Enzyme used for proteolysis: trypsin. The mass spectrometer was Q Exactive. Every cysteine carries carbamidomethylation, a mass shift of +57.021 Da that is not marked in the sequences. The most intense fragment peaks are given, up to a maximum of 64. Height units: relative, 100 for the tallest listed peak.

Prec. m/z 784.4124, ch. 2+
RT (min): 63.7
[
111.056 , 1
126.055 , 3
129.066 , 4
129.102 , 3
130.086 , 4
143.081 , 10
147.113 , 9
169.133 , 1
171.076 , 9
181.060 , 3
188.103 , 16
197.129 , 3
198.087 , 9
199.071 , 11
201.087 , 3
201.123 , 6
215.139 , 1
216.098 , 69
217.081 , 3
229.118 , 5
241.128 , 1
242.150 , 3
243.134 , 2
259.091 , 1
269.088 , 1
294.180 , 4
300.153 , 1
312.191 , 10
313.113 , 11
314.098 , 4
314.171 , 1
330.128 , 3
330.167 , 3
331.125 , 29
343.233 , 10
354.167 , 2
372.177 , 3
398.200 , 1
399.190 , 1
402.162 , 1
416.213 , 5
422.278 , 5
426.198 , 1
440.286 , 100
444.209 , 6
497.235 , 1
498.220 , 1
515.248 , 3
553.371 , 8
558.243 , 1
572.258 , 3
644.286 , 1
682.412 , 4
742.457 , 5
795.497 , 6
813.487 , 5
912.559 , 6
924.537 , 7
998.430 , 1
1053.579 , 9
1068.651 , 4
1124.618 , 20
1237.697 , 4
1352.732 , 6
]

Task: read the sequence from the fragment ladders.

A precursor at m/z 784.4124 with charge 2+ means a neutral mass of 1566.810 Da.

Beginning at water plus a proton (19.018), read the y ions from the C-terminus:
y1 147.113: +128.095 = K
y3 343.233: +196.120 = possibly P + V (order not shown)
y4 440.286: +97.053 = P
y5 553.371: +113.085 = L/I
y6 682.412: +129.041 = E
y7 795.497: +113.085 = L/I
y8 924.537: +129.040 = E
y9 1053.579: +129.042 = E
y10 1124.618: +71.039 = A
y11 1237.697: +113.079 = L/I
y12 1352.732: +115.035 = D
Last y -> MH+ (whole peptide): 215.09 = possibly N + T, or Q + S (order not shown)

Take a proton (1.007) as the start and read the b series from the N-terminus:
b2 216.098: +215.091 = possibly N + T, or Q + S (order not shown)
b3 331.125: +115.027 = D
b4 444.209: +113.084 = L/I
b5 515.248: +71.039 = A
b6 644.286: +129.038 = E

Reading, N- to C-terminus: <gap 215.091>DLAEELELP<gap 196.120>K (unresolved stretches are given as masses). Leu and Ile weigh the same, so both are written L.

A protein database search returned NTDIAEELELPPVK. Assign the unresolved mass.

Gap 215.091 -> NT (215.091)
Gap 196.120 -> PV (196.121)
Its calculated mass is 1566.814 Da, and the precursor gives 1566.810.

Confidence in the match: 99%
Peak identities: 129.102 is y1-H2O+, 130.086 is y1-NH3+, 147.113 is y1+, 169.133 is PV-CO internal, 188.103 is a2+, 197.129 is PV internal, 198.087 is b2-H2O+, 199.071 is b2-NH3+, 201.087 is AE internal, 201.123 is DI-CO internal, 215.139 is EL-CO internal, 216.098 is b2+, 217.081 is TD internal, 229.118 is DI internal, 243.134 is EL internal, 259.091 is EE internal, 294.180 is PPV internal, 300.153 is DIA internal, 313.113 is b3-H2O+, 314.098 is b3-NH3+, 314.171 is IAE internal, 330.128 is AEE internal, 330.167 is TDI internal, 331.125 is b3+, 343.233 is y3+, 354.167 is EEL-H2O internal, 372.177 is EEL internal, 416.213 is a4+, 422.278 is y4-H2O+, 426.198 is b4-H2O+, 440.286 is y4+, 444.209 is b4+, 497.235 is b5-H2O+, 498.220 is b5-NH3+, 515.248 is b5+, 553.371 is y5+, 644.286 is b6+, 682.412 is y6+, 795.497 is y7+, 924.537 is y8+, 998.430 is b9-NH3+, 1053.579 is y9+, 1124.618 is y10+, 1237.697 is y11+, 1352.732 is y12+